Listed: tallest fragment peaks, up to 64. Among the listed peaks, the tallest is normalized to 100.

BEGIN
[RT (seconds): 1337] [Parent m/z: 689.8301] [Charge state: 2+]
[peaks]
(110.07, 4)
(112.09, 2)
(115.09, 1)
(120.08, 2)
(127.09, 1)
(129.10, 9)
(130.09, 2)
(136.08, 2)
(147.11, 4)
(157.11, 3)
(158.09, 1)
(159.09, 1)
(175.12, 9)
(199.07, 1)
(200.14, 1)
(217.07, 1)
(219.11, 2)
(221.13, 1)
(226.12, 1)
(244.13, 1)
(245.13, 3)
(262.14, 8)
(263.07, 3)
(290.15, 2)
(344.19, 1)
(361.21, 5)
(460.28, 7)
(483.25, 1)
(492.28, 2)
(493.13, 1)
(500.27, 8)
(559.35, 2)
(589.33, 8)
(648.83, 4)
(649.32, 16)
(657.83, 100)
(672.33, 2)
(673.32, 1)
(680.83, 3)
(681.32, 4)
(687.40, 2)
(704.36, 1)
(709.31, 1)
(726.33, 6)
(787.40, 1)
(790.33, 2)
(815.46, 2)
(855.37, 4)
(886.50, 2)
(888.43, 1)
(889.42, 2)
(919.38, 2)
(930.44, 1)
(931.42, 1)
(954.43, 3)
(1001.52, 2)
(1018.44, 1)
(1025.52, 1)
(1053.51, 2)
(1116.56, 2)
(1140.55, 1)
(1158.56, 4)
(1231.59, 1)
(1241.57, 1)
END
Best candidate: RGGAWM(ox)DEVVSR
Probability: 90%
Mods: oxidation on M6
Elemental formula: C57H91N19O19S
Calculated mass: 1377.6459 Da
Precursor error: -0.2 ppm
Matched intensity: 57%
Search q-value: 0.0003
Order not shown by the fragments: R1-M6, E8-V9, V10-S11
Matched peaks:
- y1, 175.12
- y5, 589.33
- y6, 704.36
- b7, 790.33
- b9, 1018.44
- y1-H2O, 157.11
- y1-NH3, 158.09
- y2-NH3, 245.13
- y3-NH3, 344.19
- y7-CH4SO, 787.40
- y11-CH4SO, 1158.56
- b7-CH4SO, 726.33
- b8-CH4SO, 855.37
- b10-CH4SO, 1053.51
- p-CH4SO++, 657.83
- p-H2O++, 680.83
- p-NH3++, 681.32
- R-NH3 immonium, 112.09
- W immonium, 159.09
Looks chimeric with: M(ox)DDDAQQVVVDK, charge 2, m/z 689.81; its peaks: y1 147.11, y2 262.14, b2 263.07, y3 361.21, y4 460.28, b4 493.13, y5 559.35, y6 687.40, y7 815.46, y8 886.50, y9 1001.52, y10 1116.56

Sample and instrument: The protease used was trypsin. Fragmentation mode: HCD.